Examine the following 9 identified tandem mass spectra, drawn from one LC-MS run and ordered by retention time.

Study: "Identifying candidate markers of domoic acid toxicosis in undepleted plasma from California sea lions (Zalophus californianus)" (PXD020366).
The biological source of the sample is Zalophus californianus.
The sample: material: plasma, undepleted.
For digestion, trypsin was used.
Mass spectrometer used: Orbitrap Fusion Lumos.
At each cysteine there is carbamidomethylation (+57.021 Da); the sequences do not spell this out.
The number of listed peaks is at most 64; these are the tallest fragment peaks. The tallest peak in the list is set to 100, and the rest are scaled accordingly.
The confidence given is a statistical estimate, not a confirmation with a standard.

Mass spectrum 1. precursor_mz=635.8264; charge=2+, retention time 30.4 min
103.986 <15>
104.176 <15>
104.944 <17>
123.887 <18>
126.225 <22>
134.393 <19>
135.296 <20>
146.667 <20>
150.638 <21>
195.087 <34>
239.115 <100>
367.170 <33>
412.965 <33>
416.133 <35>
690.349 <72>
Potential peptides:
1. THQLTPEVMSK, 90%
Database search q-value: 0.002
Matched peaks: 239.115 [b(2)], 690.349 [y(6)], 367.170 [b(3)]

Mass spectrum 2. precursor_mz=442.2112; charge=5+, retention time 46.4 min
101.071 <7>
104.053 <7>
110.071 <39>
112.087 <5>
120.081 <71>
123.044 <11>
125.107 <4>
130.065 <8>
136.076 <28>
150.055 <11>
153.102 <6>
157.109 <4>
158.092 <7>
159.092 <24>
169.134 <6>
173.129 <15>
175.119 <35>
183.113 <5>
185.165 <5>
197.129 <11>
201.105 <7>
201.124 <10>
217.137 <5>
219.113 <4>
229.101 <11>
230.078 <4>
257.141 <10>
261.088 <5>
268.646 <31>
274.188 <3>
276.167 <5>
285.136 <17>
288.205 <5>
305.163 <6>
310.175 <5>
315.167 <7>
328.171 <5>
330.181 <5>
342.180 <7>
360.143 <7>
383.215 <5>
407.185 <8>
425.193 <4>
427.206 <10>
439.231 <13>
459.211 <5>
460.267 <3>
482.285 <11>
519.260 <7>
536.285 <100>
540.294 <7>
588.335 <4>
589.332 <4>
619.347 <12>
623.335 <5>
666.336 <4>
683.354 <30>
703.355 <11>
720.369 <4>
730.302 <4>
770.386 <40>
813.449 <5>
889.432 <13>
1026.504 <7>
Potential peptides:
1. VPMMLQDTQHHWYLHDR, 99%
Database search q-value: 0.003
Matched peaks: 110.071 [Imm-H], 175.119 [y(1)], 136.076 [Imm-Y], 159.092 [Imm-W], 889.432 [y(6)], 703.355 [y(5)], 197.129 [b(2)], 427.206 [y(3)], 101.071 [Imm-Q], 104.053 [Imm-M], 540.294 [y(4)], 158.092 [y(1)-17], 1026.504 [y(7)], 360.143 [int. PMM], 169.134 [a(2)], 459.211 [b(4)], 328.171 [b(3)], 112.087 [Imm-R-17], 157.109 [y(1)-18]

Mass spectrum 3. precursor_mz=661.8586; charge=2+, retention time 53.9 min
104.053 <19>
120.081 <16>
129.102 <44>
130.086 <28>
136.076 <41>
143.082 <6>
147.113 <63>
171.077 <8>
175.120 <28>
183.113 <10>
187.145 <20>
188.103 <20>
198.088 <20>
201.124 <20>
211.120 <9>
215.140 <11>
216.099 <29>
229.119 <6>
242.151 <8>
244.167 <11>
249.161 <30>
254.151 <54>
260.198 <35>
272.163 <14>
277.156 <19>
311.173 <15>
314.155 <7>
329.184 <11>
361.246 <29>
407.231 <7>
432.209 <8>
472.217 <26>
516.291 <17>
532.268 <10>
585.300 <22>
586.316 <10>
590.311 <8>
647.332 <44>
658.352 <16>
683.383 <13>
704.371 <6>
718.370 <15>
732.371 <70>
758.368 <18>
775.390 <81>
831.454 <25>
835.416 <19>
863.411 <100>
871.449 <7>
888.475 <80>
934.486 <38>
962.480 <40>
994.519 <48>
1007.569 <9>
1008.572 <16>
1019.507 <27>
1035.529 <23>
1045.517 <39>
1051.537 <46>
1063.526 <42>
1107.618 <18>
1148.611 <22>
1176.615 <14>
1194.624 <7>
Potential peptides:
1. AREDIFMVTLK, 99%
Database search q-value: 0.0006
Matched peaks: 863.411 [b(7)], 732.371 [b(6)], 147.113 [y(1)], 129.102 [y(1)-18], 1063.526 [b(9)], 962.480 [b(8)], 1045.517 [b(9)-18], 934.486 [a(8)], 260.198 [y(2)], 361.246 [y(3)], 130.086 [y(1)-17], 472.217 [b(4)], 1035.529 [a(9)], 585.300 [b(5)], 1148.611 [a(10)], 104.053 [Imm-M], 835.416 [a(7)], 120.081 [Imm-F], 1176.615 [b(10)], 532.268 [b(9)^2], 211.120 [b(2)-17], 432.209 [b(7)^2], 704.371 [a(6)]

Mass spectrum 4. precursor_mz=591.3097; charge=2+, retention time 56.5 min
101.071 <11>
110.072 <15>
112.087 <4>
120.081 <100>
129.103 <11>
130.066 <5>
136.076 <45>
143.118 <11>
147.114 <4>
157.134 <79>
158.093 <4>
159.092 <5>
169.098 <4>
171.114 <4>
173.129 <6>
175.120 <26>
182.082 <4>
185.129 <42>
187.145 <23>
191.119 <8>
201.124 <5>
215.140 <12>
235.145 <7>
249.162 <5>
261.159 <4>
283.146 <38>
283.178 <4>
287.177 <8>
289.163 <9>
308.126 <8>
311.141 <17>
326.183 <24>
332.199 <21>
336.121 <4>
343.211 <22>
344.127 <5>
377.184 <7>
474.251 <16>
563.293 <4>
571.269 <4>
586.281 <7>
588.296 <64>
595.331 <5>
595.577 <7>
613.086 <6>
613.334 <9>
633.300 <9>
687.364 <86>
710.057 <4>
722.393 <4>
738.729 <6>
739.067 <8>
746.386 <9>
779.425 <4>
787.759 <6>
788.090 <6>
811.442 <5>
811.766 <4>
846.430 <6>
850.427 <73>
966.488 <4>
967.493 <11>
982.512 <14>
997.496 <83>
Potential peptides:
1. AIFYVNMPAR, 99%
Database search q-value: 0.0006
Matched peaks: 120.081 [Imm-F], 687.364 [y(6)], 997.496 [y(8)], 157.134 [a(2)], 850.427 [y(7)], 588.296 [y(5)], 136.076 [Imm-Y], 185.129 [b(2)], 283.146 [int. FY-28], 175.120 [y(1)], 326.183 [y(3)-17], 343.211 [y(3)], 332.199 [b(3)], 311.141 [int. FY], 474.251 [y(4)], 377.184 [int. YVN], 169.098 [int. PA], 571.269 [y(5)-17], 158.093 [y(1)-17], 261.159 [int. IF], 112.087 [Imm-R-17]

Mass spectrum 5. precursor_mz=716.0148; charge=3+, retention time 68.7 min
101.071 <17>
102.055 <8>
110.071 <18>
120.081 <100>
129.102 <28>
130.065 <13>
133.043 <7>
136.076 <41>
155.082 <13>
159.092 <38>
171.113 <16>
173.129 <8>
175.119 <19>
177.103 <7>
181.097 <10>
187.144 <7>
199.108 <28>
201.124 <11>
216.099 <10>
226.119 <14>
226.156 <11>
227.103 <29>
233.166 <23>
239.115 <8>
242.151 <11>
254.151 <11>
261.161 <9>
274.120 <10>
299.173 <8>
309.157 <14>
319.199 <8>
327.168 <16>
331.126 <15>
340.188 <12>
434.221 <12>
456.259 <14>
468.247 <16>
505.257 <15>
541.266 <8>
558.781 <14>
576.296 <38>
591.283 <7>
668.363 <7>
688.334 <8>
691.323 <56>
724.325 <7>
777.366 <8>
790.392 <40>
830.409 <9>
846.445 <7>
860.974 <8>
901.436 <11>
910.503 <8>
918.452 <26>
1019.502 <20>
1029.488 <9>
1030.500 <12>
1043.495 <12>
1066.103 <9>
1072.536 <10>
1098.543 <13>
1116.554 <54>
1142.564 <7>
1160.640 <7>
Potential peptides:
1. FISQDWPGVPTQVDAAMAGR, 99%
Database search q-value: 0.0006
Matched peaks: 120.081 [Imm-F], 691.323 [y(7)], 1116.554 [y(11)], 790.392 [y(8)], 159.092 [Imm-W], 576.296 [y(6)], 199.108 [int. PT], 918.452 [y(9)], 233.166 [a(2)], 1019.502 [y(10)], 175.119 [y(1)], 101.071 [Imm-Q], 327.168 [int. PTQ], 171.113 [int. PT-28], 331.126 [int. SQD], 505.257 [y(5)], 558.781 [y(11)^2], 309.157 [int. PTQ-18], 1098.543 [y(11)-18], 155.082 [int. PG], 1030.500 [b(9)], 434.221 [y(4)], 201.124 [int. IS], 254.151 [int. PGV], 216.099 [int. SQ], 181.097 [int. PT-18], 261.161 [b(2)], 173.129 [int. IS-28], 777.366 [b(6)], 541.266 [int. PTQVD], 591.283 [b(5)]

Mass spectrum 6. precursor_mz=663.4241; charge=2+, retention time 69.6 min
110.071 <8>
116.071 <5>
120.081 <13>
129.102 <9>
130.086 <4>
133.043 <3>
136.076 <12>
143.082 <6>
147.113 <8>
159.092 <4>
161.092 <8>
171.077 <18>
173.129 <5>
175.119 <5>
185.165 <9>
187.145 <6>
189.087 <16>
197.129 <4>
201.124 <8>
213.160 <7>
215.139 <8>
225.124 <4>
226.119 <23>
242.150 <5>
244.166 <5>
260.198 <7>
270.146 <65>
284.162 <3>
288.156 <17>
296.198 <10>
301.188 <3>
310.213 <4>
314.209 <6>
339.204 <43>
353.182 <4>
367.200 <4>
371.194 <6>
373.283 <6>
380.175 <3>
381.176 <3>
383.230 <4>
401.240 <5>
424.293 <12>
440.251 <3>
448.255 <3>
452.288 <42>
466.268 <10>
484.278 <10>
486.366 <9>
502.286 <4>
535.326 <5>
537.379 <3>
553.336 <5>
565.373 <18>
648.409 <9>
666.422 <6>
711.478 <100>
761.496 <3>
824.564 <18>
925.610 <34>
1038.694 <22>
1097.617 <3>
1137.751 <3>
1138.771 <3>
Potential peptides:
1. STVLTIPQLIIK, 99%
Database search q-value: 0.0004
Matched peaks: 711.478 [y(6)], 270.146 [b(3)-18], 339.204 [int. IPQ], 452.288 [int. IPQL], 925.610 [y(8)], 226.119 [int. PQ], 1038.694 [y(9)], 171.077 [b(2)-18], 824.564 [y(7)], 565.373 [int. PQLII], 288.156 [b(3)], 189.087 [b(2)], 484.278 [b(5)-18], 296.198 [int. TVL-18], 486.366 [y(4)], 185.165 [int. VL-28], 129.102 [y(1)-18], 201.124 [int. TV], 147.113 [y(1)], 215.139 [int. LT], 161.092 [a(2)], 213.160 [int. VL], 260.198 [y(2)], 187.145 [int. LT-28], 373.283 [y(3)], 314.209 [int. TVL], 173.129 [int. TV-28], 401.240 [b(4)], 242.150 [int. QL], 502.286 [b(5)], 197.129 [int. LT-18], 383.230 [b(4)-18], 130.086 [y(1)-17], 440.251 [int. TIPQ]

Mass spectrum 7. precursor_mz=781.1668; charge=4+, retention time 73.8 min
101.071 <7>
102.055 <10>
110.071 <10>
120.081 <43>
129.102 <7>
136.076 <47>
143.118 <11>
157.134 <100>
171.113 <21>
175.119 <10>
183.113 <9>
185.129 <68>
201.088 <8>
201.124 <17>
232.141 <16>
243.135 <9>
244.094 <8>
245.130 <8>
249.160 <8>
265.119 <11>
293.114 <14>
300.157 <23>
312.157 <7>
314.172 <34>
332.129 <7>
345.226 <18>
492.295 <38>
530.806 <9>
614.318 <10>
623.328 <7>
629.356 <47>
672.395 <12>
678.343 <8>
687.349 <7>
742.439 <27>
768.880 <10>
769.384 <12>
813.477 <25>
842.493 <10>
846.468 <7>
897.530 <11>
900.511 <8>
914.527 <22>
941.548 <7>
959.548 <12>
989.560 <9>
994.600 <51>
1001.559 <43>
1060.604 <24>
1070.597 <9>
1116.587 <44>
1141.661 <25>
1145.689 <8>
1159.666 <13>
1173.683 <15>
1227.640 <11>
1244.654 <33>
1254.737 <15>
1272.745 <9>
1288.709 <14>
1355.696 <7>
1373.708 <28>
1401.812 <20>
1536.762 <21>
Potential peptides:
1. ALEVTLNRPFLFAIYEQDSTALHFLGR, 99%
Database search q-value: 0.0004
Matched peaks: 157.134 [a(2)], 185.129 [b(2)], 629.356 [y(5)], 136.076 [Imm-Y], 1116.587 [y(10)], 1001.559 [y(9)], 120.081 [Imm-F], 492.295 [y(4)], 314.172 [b(3)], 1244.654 [y(11)], 1373.708 [y(12)], 742.439 [y(6)], 1141.661 [b(10)], 813.477 [y(7)], 914.527 [y(8)], 171.113 [int. LG], 1536.762 [y(13)], 1401.812 [b(12)], 345.226 [y(3)], 201.124 [int. VT], 232.141 [y(2)], 1254.737 [b(11)], 293.114 [int. YE], 769.384 [y(13)^2 isotope], 897.530 [b(8)], 265.119 [int. YE-28], 1227.640 [y(11)-17], 143.118 [int. LG-28], 768.880 [y(13)^2], 102.055 [Imm-E], 110.071 [Imm-H], 614.318 [y(11)-17^2], 175.119 [y(1)], 183.113 [int. VT-18], 243.135 [int. LE], 244.094 [int. QD], 678.343 [y(12)-18^2], 245.130 [int. PF], 1355.696 [y(12)-18], 623.328 [y(16)^3], 687.349 [y(12)^2], 101.071 [Imm-Q]

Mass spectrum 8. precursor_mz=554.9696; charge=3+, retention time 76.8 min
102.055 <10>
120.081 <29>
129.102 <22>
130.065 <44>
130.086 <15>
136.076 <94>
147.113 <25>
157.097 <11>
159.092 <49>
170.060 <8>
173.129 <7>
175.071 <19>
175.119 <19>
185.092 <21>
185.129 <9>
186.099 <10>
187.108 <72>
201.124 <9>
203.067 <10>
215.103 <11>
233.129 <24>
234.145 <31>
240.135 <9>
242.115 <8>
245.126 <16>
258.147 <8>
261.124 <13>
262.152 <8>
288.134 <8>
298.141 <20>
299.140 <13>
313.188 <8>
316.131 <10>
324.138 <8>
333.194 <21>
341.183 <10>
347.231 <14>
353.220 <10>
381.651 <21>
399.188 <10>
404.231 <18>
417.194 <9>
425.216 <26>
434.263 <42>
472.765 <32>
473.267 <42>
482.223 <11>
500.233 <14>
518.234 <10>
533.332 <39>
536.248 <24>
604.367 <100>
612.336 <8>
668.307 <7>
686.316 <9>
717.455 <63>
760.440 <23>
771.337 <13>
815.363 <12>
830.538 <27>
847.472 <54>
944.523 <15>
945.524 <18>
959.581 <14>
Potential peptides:
1. DSITTWEILAVSLSK, 99%
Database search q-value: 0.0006
Matched peaks: 604.367 [y(6)], 717.455 [y(7)], 159.092 [Imm-W], 434.263 [y(4)], 533.332 [y(5)], 234.145 [y(2)], 830.538 [y(8)], 147.113 [y(1)], 129.102 [y(1)-18], 298.141 [b(3)-18], 175.071 [a(2)], 130.086 [y(1)-17], 959.581 [y(9)], 347.231 [y(3)], 500.233 [b(5)-18], 815.363 [b(7)-18], 203.067 [b(2)], 399.188 [b(4)-18], 102.055 [Imm-E], 240.135 [int. AVS-18], 686.316 [b(6)-18], 258.147 [int. AVS]

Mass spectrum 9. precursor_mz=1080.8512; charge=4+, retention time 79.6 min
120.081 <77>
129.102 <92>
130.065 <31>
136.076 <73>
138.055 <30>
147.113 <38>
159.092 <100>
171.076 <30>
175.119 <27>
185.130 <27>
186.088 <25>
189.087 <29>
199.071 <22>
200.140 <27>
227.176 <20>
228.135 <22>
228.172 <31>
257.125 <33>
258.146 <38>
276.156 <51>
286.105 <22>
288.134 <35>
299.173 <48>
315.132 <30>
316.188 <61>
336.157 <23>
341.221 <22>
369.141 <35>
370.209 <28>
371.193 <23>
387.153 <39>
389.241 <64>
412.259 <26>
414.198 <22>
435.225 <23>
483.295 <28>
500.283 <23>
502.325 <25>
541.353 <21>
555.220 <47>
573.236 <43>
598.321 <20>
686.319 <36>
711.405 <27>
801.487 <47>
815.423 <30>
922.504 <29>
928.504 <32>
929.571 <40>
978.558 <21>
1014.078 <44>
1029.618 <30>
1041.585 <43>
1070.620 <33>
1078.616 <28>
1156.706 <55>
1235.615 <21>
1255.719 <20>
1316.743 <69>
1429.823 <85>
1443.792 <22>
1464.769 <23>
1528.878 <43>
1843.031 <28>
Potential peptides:
1. ESSTWLTAYVVKVFSLAANLIAIDAQVLCGAVKWLIIEK, 90%
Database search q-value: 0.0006
Matched peaks: 159.092 [Imm-W], 129.102 [y(1)-18], 1429.823 [y(12)], 120.081 [Imm-F], 136.076 [Imm-Y], 1316.743 [y(11)], 389.241 [y(3)], 1156.706 [y(10)], 276.156 [y(2)], 299.173 [int. ANL], 801.487 [y(6)], 1014.078 [y(18)^2], 573.236 [b(5)-18], 1528.878 [y(13)], 929.571 [y(7)], 387.153 [b(4)-18], 147.113 [y(1)], 258.146 [y(2)-18], 686.319 [b(6)-18], 288.134 [int. TW], 257.125 [int. AAN], 1070.620 [y(19)^2], 228.172 [int. VK], 315.132 [int. DAQ], 189.087 [a(2)], 1843.031 [y(16)], 370.209 [int. LAAN], 185.130 [int. LA], 200.140 [int. NL-28], 412.259 [int. ANLI], 502.325 [y(4)], 186.088 [int. AN], 435.225 [int. TAYV], 1464.769 [b(13)], 371.193 [int. AIDA], 336.157 [int. TAY], 341.221 [int. NLI], 199.071 [b(2)-18], 414.198 [int. DAQV], 228.135 [int. NL], 286.105 [b(3)-18], 978.558 [y(17)^2], 541.353 [int. KWLI], 227.176 [int. LI]